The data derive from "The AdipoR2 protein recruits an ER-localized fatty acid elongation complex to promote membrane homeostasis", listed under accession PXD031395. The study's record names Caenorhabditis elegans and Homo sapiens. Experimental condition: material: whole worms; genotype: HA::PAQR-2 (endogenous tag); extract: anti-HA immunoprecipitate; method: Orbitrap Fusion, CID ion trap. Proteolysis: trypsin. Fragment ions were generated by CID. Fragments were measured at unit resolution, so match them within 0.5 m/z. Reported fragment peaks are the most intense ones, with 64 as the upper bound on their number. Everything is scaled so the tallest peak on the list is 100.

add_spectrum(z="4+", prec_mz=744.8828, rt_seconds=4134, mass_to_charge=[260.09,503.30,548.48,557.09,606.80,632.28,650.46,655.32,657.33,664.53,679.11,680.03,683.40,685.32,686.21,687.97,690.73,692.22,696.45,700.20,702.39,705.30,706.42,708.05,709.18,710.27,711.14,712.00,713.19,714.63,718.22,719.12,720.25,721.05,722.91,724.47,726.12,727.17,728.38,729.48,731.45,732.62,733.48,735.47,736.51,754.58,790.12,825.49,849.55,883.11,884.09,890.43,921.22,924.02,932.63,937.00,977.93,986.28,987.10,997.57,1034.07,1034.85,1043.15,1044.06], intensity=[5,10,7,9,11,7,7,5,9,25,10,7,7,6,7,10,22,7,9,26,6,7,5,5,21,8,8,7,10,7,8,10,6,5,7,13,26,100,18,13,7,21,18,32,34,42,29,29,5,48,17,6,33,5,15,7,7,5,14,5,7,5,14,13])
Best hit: SQLGDRLN(+0.98)VEVDAAPTVDLNHVLNETR, 0.65 or SQ(+0.98)LGDRLNVEVDAAPTVDLNHVLNETR, 0.20
Measured neutral mass: 2975.502 Da
Annotation for the first candidate:
y4++ 260.09
b11++ 606.80
y5 632.28
b6 657.33
b12++ 664.53
b13++ 700.20
y6 731.45
b14++ 735.47
y20+++ 736.51
y13++ 754.58
y14++ 790.12
y15++ or b16-H2O++ 825.49
y16++ 883.11
y25+++ 921.22
y17++ or b18-H2O++ 932.63